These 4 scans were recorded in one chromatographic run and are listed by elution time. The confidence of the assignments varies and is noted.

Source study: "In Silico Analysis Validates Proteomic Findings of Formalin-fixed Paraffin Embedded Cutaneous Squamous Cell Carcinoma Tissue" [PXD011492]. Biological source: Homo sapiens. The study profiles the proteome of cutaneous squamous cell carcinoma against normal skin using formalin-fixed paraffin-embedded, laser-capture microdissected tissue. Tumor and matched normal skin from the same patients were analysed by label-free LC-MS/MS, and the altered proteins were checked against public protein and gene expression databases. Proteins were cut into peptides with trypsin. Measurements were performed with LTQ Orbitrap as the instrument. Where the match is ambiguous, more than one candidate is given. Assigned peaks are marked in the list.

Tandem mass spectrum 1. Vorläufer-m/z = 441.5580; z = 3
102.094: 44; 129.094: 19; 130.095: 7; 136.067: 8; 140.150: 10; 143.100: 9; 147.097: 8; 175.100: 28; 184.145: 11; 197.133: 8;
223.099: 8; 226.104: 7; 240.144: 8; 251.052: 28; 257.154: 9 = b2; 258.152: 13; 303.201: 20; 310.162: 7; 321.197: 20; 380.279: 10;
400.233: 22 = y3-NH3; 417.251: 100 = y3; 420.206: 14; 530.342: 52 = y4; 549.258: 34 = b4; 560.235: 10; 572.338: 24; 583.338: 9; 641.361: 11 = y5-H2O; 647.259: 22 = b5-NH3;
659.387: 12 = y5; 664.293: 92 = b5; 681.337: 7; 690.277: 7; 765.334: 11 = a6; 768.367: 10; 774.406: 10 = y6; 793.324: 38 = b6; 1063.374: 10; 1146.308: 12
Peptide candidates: {"NK[Methyl]YEDEINKR": 0.40}
Measured neutral mass: 1321.652 Da

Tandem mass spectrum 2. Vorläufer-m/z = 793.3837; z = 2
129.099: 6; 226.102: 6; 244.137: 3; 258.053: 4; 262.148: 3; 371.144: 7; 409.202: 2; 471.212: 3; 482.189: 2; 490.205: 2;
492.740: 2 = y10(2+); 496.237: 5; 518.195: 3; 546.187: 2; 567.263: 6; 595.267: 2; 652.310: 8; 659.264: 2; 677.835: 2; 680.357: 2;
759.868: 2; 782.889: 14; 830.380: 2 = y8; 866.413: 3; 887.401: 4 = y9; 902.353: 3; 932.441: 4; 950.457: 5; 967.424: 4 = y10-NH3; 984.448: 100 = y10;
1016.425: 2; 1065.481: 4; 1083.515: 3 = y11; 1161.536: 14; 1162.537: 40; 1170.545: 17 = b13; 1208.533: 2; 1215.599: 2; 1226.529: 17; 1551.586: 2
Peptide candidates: {"STGGISVPGP[Oxidation]M[Oxidation]GPSGPR": 0.10, "STGGISVPGPM[Oxidation]GPSGP[Oxidation]R": 0.10, "STGGISVPGPM[Oxidation]GP[Oxidation]SGPR": 0.10}
The peaks do not settle the modification site.
Measured neutral mass: 1584.753 Da

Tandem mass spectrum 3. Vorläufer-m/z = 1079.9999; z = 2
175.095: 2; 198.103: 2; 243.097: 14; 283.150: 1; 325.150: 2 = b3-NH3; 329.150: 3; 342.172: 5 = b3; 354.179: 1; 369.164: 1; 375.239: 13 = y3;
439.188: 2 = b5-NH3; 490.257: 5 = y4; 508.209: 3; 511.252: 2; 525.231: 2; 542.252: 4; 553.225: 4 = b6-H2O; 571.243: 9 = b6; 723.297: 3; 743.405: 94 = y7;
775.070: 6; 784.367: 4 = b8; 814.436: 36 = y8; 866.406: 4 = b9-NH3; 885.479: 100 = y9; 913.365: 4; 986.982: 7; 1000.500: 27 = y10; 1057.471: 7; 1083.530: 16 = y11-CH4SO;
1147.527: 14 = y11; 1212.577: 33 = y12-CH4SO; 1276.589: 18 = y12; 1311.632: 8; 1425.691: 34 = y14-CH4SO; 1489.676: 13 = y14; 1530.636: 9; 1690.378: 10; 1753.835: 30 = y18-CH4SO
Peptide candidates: {"[Carbamidomethyl]-GQVGGDVNVEM[Oxidation]DAAPGVDLSR": 0.50}
Measured neutral mass: 2157.985 Da

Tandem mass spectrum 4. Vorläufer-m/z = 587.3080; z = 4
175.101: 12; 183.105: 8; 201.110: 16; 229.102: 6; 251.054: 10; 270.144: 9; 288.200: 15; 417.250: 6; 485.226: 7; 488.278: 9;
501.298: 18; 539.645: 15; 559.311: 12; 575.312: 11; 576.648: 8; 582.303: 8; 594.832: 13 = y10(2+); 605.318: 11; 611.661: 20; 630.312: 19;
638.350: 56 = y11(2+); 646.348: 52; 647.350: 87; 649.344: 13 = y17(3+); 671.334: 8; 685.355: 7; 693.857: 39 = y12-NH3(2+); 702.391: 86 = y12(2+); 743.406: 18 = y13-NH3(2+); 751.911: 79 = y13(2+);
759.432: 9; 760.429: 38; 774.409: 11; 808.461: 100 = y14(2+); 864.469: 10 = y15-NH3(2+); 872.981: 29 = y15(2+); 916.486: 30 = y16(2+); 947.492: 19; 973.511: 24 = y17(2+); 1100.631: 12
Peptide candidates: {"EVATNSELVQSGK[Methyl]SEISELRR": 0.25}
Measured neutral mass: 2345.203 Da